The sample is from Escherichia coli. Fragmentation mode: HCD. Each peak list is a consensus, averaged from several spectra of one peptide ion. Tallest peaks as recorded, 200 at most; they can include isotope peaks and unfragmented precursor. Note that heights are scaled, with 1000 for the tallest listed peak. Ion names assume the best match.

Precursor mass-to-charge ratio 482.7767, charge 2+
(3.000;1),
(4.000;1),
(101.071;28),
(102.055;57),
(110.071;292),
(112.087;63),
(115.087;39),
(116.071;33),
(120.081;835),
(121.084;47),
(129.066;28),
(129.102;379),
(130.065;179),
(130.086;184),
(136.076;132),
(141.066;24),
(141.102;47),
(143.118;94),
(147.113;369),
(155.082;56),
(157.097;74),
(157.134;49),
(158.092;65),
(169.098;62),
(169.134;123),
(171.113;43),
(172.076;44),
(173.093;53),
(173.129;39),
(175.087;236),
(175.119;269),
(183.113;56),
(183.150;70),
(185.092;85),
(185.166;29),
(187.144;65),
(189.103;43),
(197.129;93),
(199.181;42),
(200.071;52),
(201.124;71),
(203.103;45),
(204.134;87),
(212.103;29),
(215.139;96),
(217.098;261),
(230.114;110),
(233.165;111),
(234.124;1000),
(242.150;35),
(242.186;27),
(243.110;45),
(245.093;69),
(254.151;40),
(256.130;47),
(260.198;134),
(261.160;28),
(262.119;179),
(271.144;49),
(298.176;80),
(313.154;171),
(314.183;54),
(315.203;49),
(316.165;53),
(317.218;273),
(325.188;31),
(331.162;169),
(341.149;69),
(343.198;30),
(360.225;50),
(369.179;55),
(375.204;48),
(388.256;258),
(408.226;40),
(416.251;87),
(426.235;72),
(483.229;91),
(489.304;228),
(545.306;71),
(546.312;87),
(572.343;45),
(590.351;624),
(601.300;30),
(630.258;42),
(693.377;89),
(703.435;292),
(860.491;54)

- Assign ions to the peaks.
  147.11 (y1 +K), 260.20 (y2 +L), 317.22 (y3 +G), 388.26 (y4 +A), 489.30 (y5 +T), 590.35 (y6 +T), 703.44 (y7 +I), 262.12 (b2 +NF), 375.20 (b3 +I), 129.10 (y1-18), 130.09 (y1-17), 242.19 (y2-18), 572.34 (y6-18), 245.09 (b2-17), 234.12 (a2), 101.07 (internal AG-28), 129.07 (internal AG), 143.12 (internal GL-28), 155.08 (internal TA-18), 171.11 (internal GL), 173.09 (internal TA), 185.09 (internal TT-18), 187.14 (internal IT-28), 197.13 (internal IT-18), 203.10 (internal TT), 212.10 (internal TAG-18), 215.14 (internal IT), 230.11 (internal TAG), 233.17 (internal FI-28), 242.15 (internal AGL), 261.16 (internal FI), 331.16 (internal TTAG), 343.20 (internal TAGL), 120.08 (immonium F), 121.08 (immonium F 13C)

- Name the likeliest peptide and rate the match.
  NFITTAGLK, probability 0.99

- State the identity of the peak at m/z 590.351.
  The ion observed at m/z 590.351 is y6. It represents the last 6 residues (TTAGLK), charge 1+.